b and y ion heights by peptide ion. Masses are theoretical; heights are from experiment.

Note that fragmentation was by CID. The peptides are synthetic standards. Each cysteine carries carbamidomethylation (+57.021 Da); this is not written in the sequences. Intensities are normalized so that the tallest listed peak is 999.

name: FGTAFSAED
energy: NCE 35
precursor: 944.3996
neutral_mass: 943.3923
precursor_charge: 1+
377.182 71 (b4)
421.157 54 (y4)
524.250 250 (b5)
568.225 357 (y5)
611.282 178 (b6)
639.262 107 (y6)
682.320 446 (b7)
740.310 107 (y7)
797.331 196 (y8)
811.362 999 (b8)

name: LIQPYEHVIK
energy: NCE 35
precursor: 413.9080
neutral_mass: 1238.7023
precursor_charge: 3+
130.602 57 (y2++)
147.113 57 (y1)
227.175 371 (b2)
355.234 171 (b3)
443.245 714 (y7++)
507.274 999 (y8++)
563.816 171 (y9++)
885.483 29 (y7)

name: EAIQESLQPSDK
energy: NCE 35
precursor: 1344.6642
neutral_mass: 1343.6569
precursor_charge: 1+
442.230 70 (b4)
446.225 649 (y4)
571.272 120 (b5)
574.283 190 (y5)
658.304 230 (b6)
687.367 210 (y6)
771.388 440 (b7)
774.399 769 (y7)
899.447 999 (b8)
903.442 370 (y8)
996.500 110 (b9)
1031.500 270 (y9)
1083.532 50 (b10)
1144.584 400 (y10)
1198.559 200 (b11)
1215.622 320 (y11)

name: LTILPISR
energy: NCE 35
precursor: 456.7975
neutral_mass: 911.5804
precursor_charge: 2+
215.139 300 (b2)
236.648 30 (y4++)
262.151 10 (y2)
328.223 120 (b3)
349.732 90 (y6++)
400.255 40 (y7++)
441.307 559 (b4)
472.288 999 (y4)
585.372 400 (y5)
698.456 879 (y6)
799.504 40 (y7)

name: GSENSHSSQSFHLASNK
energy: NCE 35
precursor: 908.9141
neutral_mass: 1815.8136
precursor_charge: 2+
261.156 20 (y2)
348.188 210 (y3)
388.146 10 (b4)
419.225 320 (y4)
457.684 40 (b9++)
475.178 30 (b5)
516.267 10 (y9++)
532.309 290 (y5)
559.783 20 (y10++)
603.299 30 (y11++)
612.237 400 (b6)
643.263 100 (b12++)
669.368 539 (y6)
671.829 240 (y12++)
699.269 410 (b7)
715.345 210 (y13++)
735.324 260 (b14++)
772.366 370 (y14++)
778.840 140 (b15++)
786.301 110 (b8)
816.436 220 (y7)
835.861 689 (b16++)
836.887 180 (y15++)
880.403 50 (y16++)
903.468 30 (y8)
914.360 50 (b9)
1001.392 140 (b10)
1031.527 160 (y9)
1118.559 599 (y10)
1148.460 370 (b11)
1205.591 999 (y11)
1285.519 450 (b12)
1342.650 290 (y12)
1398.603 639 (b13)
1429.682 60 (y13)
1469.640 549 (b14)
1543.725 10 (y14)
1556.672 90 (b15)

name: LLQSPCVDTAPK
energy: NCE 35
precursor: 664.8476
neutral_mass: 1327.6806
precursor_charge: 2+
227.175 70 (b2)
244.166 130 (y2)
315.203 40 (y3)
355.234 150 (b3)
416.250 100 (y4)
442.266 180 (b4)
444.218 250 (y8++)
531.277 170 (y5)
551.763 659 (y10++)
608.306 110 (y11++)
630.346 40 (y6)
790.376 50 (y7)
798.418 50 (b7)
887.429 999 (y8)
913.445 60 (b8)
974.461 849 (y9)
1014.492 30 (b9)
1085.530 250 (b10)
1102.520 200 (y10)
1215.604 10 (y11)

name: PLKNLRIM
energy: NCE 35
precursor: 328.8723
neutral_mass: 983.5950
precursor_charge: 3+
150.058 140 (y1)
211.144 60 (b2)
227.145 20 (b4++)
263.142 60 (y2)
266.667 30 (y4++)
283.687 30 (b5++)
339.239 50 (b3)
361.737 390 (b6++)
387.736 190 (y6++)
418.279 330 (b7++)
419.243 250 (y3)
444.278 999 (y7++)
453.282 20 (b4)
532.328 130 (y4)
646.370 130 (y5)

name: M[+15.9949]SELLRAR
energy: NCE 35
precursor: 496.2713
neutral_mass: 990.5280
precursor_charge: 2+
175.119 327 (y1)
235.075 224 (b2)
246.156 241 (y2)
258.174 52 (y4++)
314.716 999 (y5++)
364.117 310 (b3)
373.697 17 (b6++)
379.238 207 (y6++)
402.257 121 (y3)
409.215 17 (b7++)
422.754 207 (y7++)
477.201 155 (b4)
515.341 155 (y4)
590.285 52 (b5)
628.425 207 (y5)
746.387 155 (b6)
757.468 34 (y6)
817.424 362 (b7)
844.500 52 (y7)

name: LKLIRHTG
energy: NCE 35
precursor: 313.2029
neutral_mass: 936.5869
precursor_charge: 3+
177.087 130 (y2)
234.681 130 (b4++)
235.627 90 (y4++)
242.186 60 (b2)
292.169 40 (y5++)
348.711 729 (y6++)
381.261 639 (b6++)
412.759 999 (y7++)
431.785 40 (b7++)
470.247 30 (y4)
583.331 30 (y5)

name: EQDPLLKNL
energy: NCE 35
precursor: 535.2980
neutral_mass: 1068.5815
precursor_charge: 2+
244.166 10 (y4++)
246.145 200 (y2)
258.108 50 (b2)
349.234 70 (y6++)
373.135 80 (b3)
374.240 999 (y3)
406.747 40 (y7++)
412.729 90 (b7++)
469.751 909 (b8++)
470.188 140 (b4)
470.777 30 (y8++)
487.324 280 (y4)
583.272 30 (b5)
600.408 20 (y5)
696.356 230 (b6)
697.461 400 (y6)
812.488 190 (y7)
824.451 200 (b7)
938.494 60 (b8)
940.546 20 (y8)